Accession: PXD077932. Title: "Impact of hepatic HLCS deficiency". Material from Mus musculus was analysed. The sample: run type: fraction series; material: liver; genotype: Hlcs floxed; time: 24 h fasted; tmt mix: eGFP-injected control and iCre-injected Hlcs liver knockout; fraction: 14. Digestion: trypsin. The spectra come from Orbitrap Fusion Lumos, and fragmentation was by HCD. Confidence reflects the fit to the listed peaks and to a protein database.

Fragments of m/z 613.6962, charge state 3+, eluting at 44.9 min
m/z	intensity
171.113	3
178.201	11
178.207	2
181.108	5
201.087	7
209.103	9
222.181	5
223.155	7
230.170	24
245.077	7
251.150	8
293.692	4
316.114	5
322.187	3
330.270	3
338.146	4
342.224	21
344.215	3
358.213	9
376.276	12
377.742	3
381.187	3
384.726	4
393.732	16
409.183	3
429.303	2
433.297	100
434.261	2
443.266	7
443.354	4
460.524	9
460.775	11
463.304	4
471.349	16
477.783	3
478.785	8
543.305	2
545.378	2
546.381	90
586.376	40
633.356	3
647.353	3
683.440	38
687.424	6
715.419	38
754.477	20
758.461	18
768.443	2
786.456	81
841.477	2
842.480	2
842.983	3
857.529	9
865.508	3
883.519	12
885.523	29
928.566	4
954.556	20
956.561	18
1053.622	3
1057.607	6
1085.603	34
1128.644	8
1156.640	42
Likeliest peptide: K(tmt)LDEAVAEAHLGK(tmt)
P(correct): 98%
Next best: nothing close
Formula: C76[13C]8H141N19[15N]2O24
Calculated monoisotopic mass: 1838.0667 Da
Backbone bonds with an ion: 11 of 12
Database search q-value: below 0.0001
Order not shown by the fragments: K1-L2
Ion assignments: 376.28 -> y1; 433.30 -> y2; 546.38 -> y3; 683.44 -> y4; 342.22 -> y4++; 754.48 -> y5; 377.74 -> y5++; 883.52 -> y6; 954.56 -> y7; 477.78 -> y7++; 1053.62 -> y8; 471.35 -> b2; 586.38 -> b3; 293.69 -> b3++; 715.42 -> b4; 358.21 -> b4++; 786.46 -> b5; 393.73 -> b5++; 885.52 -> b6; 443.27 -> b6++; 956.56 -> b7; 478.79 -> b7++; 1085.60 -> b8; 543.31 -> b8++; 1156.64 -> b9; 647.35 -> b10++; 865.51 -> y6-H2O; 768.44 -> b5-H2O; 384.73 -> b5-H2O++; 434.26 -> b6-H2O++; 330.27 -> a1; 443.35 -> a2; 687.42 -> a4; 758.46 -> a5; 857.53 -> a6; 928.57 -> a7; 1057.61 -> a8; 1128.64 -> a9; 171.11 -> int. AV; 181.11 -> int. AH-CO; 201.09 -> int. EA; 209.10 -> int. AH; 223.16 -> int. HL-CO; 245.08 -> int. DE; 251.15 -> int. HL; 316.11 -> int. DEA; 322.19 -> int. AHL; 338.15 -> int. EAH; 409.18 -> int. AEAH; 230.17 -> tag ion